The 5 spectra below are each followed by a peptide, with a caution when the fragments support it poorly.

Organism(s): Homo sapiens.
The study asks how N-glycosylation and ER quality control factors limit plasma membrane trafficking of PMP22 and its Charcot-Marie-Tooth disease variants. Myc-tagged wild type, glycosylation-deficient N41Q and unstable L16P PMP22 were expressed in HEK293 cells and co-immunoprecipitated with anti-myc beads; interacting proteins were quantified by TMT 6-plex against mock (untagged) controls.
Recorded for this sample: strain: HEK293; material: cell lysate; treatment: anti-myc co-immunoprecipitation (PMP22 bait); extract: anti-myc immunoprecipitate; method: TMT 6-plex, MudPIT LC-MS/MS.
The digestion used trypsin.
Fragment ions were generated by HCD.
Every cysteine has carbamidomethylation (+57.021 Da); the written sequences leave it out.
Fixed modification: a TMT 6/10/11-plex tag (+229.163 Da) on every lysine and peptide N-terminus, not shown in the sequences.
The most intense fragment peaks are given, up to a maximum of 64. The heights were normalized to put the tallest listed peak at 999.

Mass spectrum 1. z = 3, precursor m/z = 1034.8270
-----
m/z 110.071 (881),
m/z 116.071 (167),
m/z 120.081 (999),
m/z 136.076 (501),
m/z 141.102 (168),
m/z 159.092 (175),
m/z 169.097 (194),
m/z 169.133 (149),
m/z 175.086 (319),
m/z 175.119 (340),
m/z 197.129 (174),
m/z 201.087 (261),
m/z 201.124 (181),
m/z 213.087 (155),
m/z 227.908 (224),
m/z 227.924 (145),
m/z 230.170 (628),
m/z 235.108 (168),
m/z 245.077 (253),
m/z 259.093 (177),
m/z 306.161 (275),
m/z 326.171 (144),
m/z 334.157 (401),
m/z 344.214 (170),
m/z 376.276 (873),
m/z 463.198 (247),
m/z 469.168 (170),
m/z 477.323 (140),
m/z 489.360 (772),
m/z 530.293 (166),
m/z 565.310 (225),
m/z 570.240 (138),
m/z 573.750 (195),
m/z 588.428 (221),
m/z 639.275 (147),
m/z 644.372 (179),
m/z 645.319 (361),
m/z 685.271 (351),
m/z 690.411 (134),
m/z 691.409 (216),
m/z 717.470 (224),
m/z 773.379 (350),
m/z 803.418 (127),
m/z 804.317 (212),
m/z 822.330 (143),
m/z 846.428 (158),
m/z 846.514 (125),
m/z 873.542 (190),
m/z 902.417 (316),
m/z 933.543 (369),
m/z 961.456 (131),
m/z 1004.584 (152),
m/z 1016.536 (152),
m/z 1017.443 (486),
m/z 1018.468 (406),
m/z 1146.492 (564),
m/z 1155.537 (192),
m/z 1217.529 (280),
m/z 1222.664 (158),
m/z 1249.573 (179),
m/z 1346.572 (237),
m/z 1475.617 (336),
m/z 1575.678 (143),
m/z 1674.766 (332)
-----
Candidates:
1) NWDQEDEAEEVGTFSMASEEVLK as its M+1 isotope: 99%
Order not fixed by the main ion series: V11-F14, S15-M16
Marked peaks:
-----
m/z 110.071 (881) unassigned,
m/z 116.071 (167) unassigned,
m/z 120.081 (999) F immonium,
m/z 136.076 (501) unassigned,
m/z 141.102 (168) unassigned,
m/z 159.092 (175) W immonium,
m/z 169.097 (194) unassigned,
m/z 169.133 (149) unassigned,
m/z 175.086 (319) unassigned,
m/z 175.119 (340) unassigned,
m/z 197.129 (174) unassigned,
m/z 201.087 (261) internal EA,
m/z 201.124 (181) unassigned,
m/z 213.087 (155) unassigned,
m/z 227.908 (224) unassigned,
m/z 227.924 (145) unassigned,
m/z 230.170 (628) intact tag,
m/z 235.108 (168) internal FS,
m/z 245.077 (253) internal ED,
m/z 259.093 (177) internal EE,
m/z 306.161 (275) unassigned,
m/z 326.171 (144) unassigned,
m/z 334.157 (401) unassigned,
m/z 344.214 (170) b1,
m/z 376.276 (873) y1,
m/z 463.198 (247) unassigned,
m/z 469.168 (170) unassigned,
m/z 477.323 (140) unassigned,
m/z 489.360 (772) y2,
m/z 530.293 (166) b2,
m/z 565.310 (225) unassigned,
m/z 570.240 (138) unassigned,
m/z 573.750 (195) unassigned,
m/z 588.428 (221) y3,
m/z 639.275 (147) unassigned,
m/z 644.372 (179) unassigned,
m/z 645.319 (361) b3,
m/z 685.271 (351) unassigned,
m/z 690.411 (134) unassigned,
m/z 691.409 (216) unassigned,
m/z 717.470 (224) y4,
m/z 773.379 (350) b4,
m/z 803.418 (127) unassigned,
m/z 804.317 (212) unassigned,
m/z 822.330 (143) unassigned,
m/z 846.428 (158) unassigned,
m/z 846.514 (125) y5,
m/z 873.542 (190) unassigned,
m/z 902.417 (316) b5,
m/z 933.543 (369) y6,
m/z 961.456 (131) unassigned,
m/z 1004.584 (152) y7,
m/z 1016.536 (152) unassigned,
m/z 1017.443 (486) b6,
m/z 1018.468 (406) unassigned,
m/z 1146.492 (564) b7,
m/z 1155.537 (192) unassigned,
m/z 1217.529 (280) b8,
m/z 1222.664 (158) y9,
m/z 1249.573 (179) unassigned,
m/z 1346.572 (237) b9,
m/z 1475.617 (336) b10,
m/z 1575.678 (143) unassigned,
m/z 1674.766 (332) unassigned
-----

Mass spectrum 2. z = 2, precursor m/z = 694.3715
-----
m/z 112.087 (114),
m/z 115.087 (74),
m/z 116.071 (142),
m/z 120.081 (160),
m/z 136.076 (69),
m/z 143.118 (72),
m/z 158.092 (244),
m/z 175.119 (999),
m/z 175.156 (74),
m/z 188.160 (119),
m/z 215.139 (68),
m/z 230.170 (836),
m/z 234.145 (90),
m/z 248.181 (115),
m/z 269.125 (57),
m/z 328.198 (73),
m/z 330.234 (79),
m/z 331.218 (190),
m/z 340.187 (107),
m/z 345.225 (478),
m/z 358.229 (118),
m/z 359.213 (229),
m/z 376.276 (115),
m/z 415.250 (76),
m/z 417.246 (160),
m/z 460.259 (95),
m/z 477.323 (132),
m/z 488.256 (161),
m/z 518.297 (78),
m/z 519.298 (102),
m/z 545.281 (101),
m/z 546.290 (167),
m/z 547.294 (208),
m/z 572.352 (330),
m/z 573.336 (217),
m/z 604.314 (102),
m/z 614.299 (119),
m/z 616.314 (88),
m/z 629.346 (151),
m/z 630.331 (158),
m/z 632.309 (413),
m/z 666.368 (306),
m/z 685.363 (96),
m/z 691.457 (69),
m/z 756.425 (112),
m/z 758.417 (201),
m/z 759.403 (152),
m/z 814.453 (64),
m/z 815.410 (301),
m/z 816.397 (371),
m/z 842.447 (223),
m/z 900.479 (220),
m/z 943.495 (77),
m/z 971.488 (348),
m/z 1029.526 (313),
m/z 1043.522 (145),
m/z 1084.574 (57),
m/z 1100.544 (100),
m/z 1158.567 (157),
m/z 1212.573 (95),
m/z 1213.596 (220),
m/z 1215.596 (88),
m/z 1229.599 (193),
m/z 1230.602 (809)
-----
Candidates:
1) QGVDADIN[+0.9840]GLR: 80%
Marked peaks:
-----
m/z 112.087 (114) R-NH3 immonium,
m/z 115.087 (74) unassigned,
m/z 116.071 (142) unassigned,
m/z 120.081 (160) unassigned,
m/z 136.076 (69) unassigned,
m/z 143.118 (72) unassigned,
m/z 158.092 (244) y1-NH3,
m/z 175.119 (999) y1,
m/z 175.156 (74) unassigned,
m/z 188.160 (119) unassigned,
m/z 215.139 (68) unassigned,
m/z 230.170 (836) intact tag,
m/z 234.145 (90) unassigned,
m/z 248.181 (115) unassigned,
m/z 269.125 (57) unassigned,
m/z 328.198 (73) y3-NH3,
m/z 330.234 (79) a1,
m/z 331.218 (190) unassigned,
m/z 340.187 (107) unassigned,
m/z 345.225 (478) y3,
m/z 358.229 (118) b1,
m/z 359.213 (229) unassigned,
m/z 376.276 (115) unassigned,
m/z 415.250 (76) b2,
m/z 417.246 (160) unassigned,
m/z 460.259 (95) unassigned,
m/z 477.323 (132) unassigned,
m/z 488.256 (161) unassigned,
m/z 518.297 (78) unassigned,
m/z 519.298 (102) unassigned,
m/z 545.281 (101) unassigned,
m/z 546.290 (167) unassigned,
m/z 547.294 (208) unassigned,
m/z 572.352 (330) unassigned,
m/z 573.336 (217) y5,
m/z 604.314 (102) unassigned,
m/z 614.299 (119) unassigned,
m/z 616.314 (88) unassigned,
m/z 629.346 (151) b4,
m/z 630.331 (158) unassigned,
m/z 632.309 (413) unassigned,
m/z 666.368 (306) unassigned,
m/z 685.363 (96) precursor-H2O^2,
m/z 691.457 (69) unassigned,
m/z 756.425 (112) unassigned,
m/z 758.417 (201) unassigned,
m/z 759.403 (152) y7,
m/z 814.453 (64) unassigned,
m/z 815.410 (301) b6,
m/z 816.397 (371) unassigned,
m/z 842.447 (223) unassigned,
m/z 900.479 (220) unassigned,
m/z 943.495 (77) unassigned,
m/z 971.488 (348) unassigned,
m/z 1029.526 (313) unassigned,
m/z 1043.522 (145) b8,
m/z 1084.574 (57) unassigned,
m/z 1100.544 (100) b9,
m/z 1158.567 (157) unassigned,
m/z 1212.573 (95) unassigned,
m/z 1213.596 (220) unassigned,
m/z 1215.596 (88) unassigned,
m/z 1229.599 (193) unassigned,
m/z 1230.602 (809) unassigned
-----

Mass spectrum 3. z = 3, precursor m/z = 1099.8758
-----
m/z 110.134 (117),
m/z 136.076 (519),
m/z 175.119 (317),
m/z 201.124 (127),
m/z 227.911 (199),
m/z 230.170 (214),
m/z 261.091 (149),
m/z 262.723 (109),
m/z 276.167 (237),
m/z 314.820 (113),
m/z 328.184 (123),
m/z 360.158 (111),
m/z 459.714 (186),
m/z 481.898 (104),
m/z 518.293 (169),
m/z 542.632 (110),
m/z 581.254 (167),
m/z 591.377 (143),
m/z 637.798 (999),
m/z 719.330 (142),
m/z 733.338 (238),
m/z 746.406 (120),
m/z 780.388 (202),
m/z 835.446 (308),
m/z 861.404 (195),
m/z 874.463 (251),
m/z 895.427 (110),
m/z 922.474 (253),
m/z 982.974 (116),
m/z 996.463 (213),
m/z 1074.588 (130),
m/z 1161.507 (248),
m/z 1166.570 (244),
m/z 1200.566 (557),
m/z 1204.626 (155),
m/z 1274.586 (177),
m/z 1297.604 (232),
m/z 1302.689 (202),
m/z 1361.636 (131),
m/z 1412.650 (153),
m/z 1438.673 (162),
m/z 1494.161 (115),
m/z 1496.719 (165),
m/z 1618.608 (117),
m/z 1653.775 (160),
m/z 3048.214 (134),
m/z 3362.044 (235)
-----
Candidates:
1) EMQDQGENLYVVMEVVETVQEVTLER as its M+1 isotope: 90%
Order not fixed by the main ion series: E1-D4, G6-N8, Y10-V15, V16-E17, T18-V19, E21-V22, T23-E25
Marked peaks:
-----
m/z 110.134 (117) unassigned,
m/z 136.076 (519) Y immonium,
m/z 175.119 (317) y1,
m/z 201.124 (127) unassigned,
m/z 227.911 (199) unassigned,
m/z 230.170 (214) intact tag,
m/z 261.091 (149) unassigned,
m/z 262.723 (109) unassigned,
m/z 276.167 (237) unassigned,
m/z 314.820 (113) unassigned,
m/z 328.184 (123) unassigned,
m/z 360.158 (111) internal VME,
m/z 459.714 (186) unassigned,
m/z 481.898 (104) unassigned,
m/z 518.293 (169) y4,
m/z 542.632 (110) unassigned,
m/z 581.254 (167) unassigned,
m/z 591.377 (143) unassigned,
m/z 637.798 (999) unassigned,
m/z 719.330 (142) unassigned,
m/z 733.338 (238) b4,
m/z 746.406 (120) y6,
m/z 780.388 (202) unassigned,
m/z 835.446 (308) unassigned,
m/z 861.404 (195) b5,
m/z 874.463 (251) y7,
m/z 895.427 (110) unassigned,
m/z 922.474 (253) unassigned,
m/z 982.974 (116) unassigned,
m/z 996.463 (213) unassigned,
m/z 1074.588 (130) y9,
m/z 1161.507 (248) b8,
m/z 1166.570 (244) unassigned,
m/z 1200.566 (557) unassigned,
m/z 1204.626 (155) unassigned,
m/z 1274.586 (177) b9,
m/z 1297.604 (232) unassigned,
m/z 1302.689 (202) y11,
m/z 1361.636 (131) unassigned,
m/z 1412.650 (153) unassigned,
m/z 1438.673 (162) unassigned,
m/z 1494.161 (115) unassigned,
m/z 1496.719 (165) unassigned,
m/z 1618.608 (117) unassigned,
m/z 1653.775 (160) unassigned,
m/z 3048.214 (134) unassigned,
m/z 3362.044 (235) unassigned
-----

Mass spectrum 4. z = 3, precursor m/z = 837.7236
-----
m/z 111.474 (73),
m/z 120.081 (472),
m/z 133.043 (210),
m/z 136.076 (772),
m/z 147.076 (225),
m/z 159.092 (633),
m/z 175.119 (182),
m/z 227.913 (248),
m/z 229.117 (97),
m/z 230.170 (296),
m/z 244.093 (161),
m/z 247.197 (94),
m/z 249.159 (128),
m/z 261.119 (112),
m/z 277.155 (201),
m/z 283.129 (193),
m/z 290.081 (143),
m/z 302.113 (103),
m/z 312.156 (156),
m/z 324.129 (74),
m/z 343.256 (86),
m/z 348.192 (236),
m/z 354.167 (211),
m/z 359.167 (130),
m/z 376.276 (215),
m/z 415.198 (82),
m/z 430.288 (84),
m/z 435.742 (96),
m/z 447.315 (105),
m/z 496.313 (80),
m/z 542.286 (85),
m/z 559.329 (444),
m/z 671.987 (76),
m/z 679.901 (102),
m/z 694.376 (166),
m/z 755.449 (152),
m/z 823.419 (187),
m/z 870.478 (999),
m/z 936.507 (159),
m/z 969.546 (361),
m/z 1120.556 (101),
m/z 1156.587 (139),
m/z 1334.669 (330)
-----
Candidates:
1) LSEPVDVYSDWIDACEAANQ: 90%
Peptide ends: one end was not made by the enzyme | Order not fixed by the main ion series: P4-V5, Y8-D10, W11-A18
Marked peaks:
-----
m/z 111.474 (73) unassigned,
m/z 120.081 (472) unassigned,
m/z 133.043 (210) C(cam) immonium,
m/z 136.076 (772) Y immonium,
m/z 147.076 (225) y1,
m/z 159.092 (633) W immonium,
m/z 175.119 (182) unassigned,
m/z 227.913 (248) unassigned,
m/z 229.117 (97) internal ID,
m/z 230.170 (296) intact tag,
m/z 244.093 (161) y2-NH3,
m/z 247.197 (94) unassigned,
m/z 249.159 (128) unassigned,
m/z 261.119 (112) y2,
m/z 277.155 (201) unassigned,
m/z 283.129 (193) unassigned,
m/z 290.081 (143) internal CE,
m/z 302.113 (103) internal DW,
m/z 312.156 (156) internal PVD,
m/z 324.129 (74) unassigned,
m/z 343.256 (86) b1,
m/z 348.192 (236) unassigned,
m/z 354.167 (211) unassigned,
m/z 359.167 (130) unassigned,
m/z 376.276 (215) unassigned,
m/z 415.198 (82) internal DWI,
m/z 430.288 (84) b2,
m/z 435.742 (96) unassigned,
m/z 447.315 (105) unassigned,
m/z 496.313 (80) unassigned,
m/z 542.286 (85) unassigned,
m/z 559.329 (444) b3,
m/z 671.987 (76) unassigned,
m/z 679.901 (102) unassigned,
m/z 694.376 (166) unassigned,
m/z 755.449 (152) b5,
m/z 823.419 (187) unassigned,
m/z 870.478 (999) b6,
m/z 936.507 (159) unassigned,
m/z 969.546 (361) b7,
m/z 1120.556 (101) unassigned,
m/z 1156.587 (139) unassigned,
m/z 1334.669 (330) b10
-----

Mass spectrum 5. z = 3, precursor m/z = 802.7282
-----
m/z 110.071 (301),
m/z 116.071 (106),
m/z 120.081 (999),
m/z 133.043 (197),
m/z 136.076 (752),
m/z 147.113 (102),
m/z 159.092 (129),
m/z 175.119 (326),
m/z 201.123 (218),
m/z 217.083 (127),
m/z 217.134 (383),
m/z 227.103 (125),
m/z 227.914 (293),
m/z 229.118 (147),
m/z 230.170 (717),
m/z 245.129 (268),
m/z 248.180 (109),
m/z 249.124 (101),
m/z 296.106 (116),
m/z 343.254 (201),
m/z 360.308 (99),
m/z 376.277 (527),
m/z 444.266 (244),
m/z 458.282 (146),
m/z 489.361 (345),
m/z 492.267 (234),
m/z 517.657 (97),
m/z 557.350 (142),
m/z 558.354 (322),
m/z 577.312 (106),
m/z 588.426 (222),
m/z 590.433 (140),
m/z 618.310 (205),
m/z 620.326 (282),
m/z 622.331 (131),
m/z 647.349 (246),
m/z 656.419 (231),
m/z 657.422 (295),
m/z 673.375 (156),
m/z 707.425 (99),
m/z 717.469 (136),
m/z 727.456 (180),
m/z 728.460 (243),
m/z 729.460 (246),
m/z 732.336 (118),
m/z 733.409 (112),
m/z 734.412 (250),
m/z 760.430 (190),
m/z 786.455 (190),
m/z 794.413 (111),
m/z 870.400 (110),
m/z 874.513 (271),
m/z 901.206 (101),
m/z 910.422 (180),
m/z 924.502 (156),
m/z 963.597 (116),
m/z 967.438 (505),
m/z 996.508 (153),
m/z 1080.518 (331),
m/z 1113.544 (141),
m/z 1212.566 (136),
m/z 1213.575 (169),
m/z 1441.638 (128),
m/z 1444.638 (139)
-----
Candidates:
1) LDCYEGLIECYLASNSIR as its M+1 isotope: 99%
Order not fixed by the main ion series: Y4-E5, E9-Y11, A13-I17
Marked peaks:
-----
m/z 110.071 (301) unassigned,
m/z 116.071 (106) unassigned,
m/z 120.081 (999) unassigned,
m/z 133.043 (197) C(cam) immonium,
m/z 136.076 (752) Y immonium,
m/z 147.113 (102) unassigned,
m/z 159.092 (129) unassigned,
m/z 175.119 (326) y1,
m/z 201.123 (218) unassigned,
m/z 217.083 (127) unassigned,
m/z 217.134 (383) unassigned,
m/z 227.103 (125) unassigned,
m/z 227.914 (293) unassigned,
m/z 229.118 (147) unassigned,
m/z 230.170 (717) intact tag,
m/z 245.129 (268) unassigned,
m/z 248.180 (109) unassigned,
m/z 249.124 (101) unassigned,
m/z 296.106 (116) unassigned,
m/z 343.254 (201) b1,
m/z 360.308 (99) unassigned,
m/z 376.277 (527) unassigned,
m/z 444.266 (244) unassigned,
m/z 458.282 (146) b2,
m/z 489.361 (345) unassigned,
m/z 492.267 (234) unassigned,
m/z 517.657 (97) unassigned,
m/z 557.350 (142) unassigned,
m/z 558.354 (322) unassigned,
m/z 577.312 (106) unassigned,
m/z 588.426 (222) unassigned,
m/z 590.433 (140) unassigned,
m/z 618.310 (205) b3,
m/z 620.326 (282) unassigned,
m/z 622.331 (131) unassigned,
m/z 647.349 (246) y6,
m/z 656.419 (231) unassigned,
m/z 657.422 (295) unassigned,
m/z 673.375 (156) unassigned,
m/z 707.425 (99) unassigned,
m/z 717.469 (136) unassigned,
m/z 727.456 (180) unassigned,
m/z 728.460 (243) unassigned,
m/z 729.460 (246) unassigned,
m/z 732.336 (118) unassigned,
m/z 733.409 (112) unassigned,
m/z 734.412 (250) unassigned,
m/z 760.430 (190) y7,
m/z 786.455 (190) unassigned,
m/z 794.413 (111) unassigned,
m/z 870.400 (110) unassigned,
m/z 874.513 (271) unassigned,
m/z 901.206 (101) unassigned,
m/z 910.422 (180) b5,
m/z 924.502 (156) unassigned,
m/z 963.597 (116) unassigned,
m/z 967.438 (505) b6,
m/z 996.508 (153) unassigned,
m/z 1080.518 (331) b7,
m/z 1113.544 (141) unassigned,
m/z 1212.566 (136) y10,
m/z 1213.575 (169) y10 iso1,
m/z 1441.638 (128) unassigned,
m/z 1444.638 (139) unassigned
-----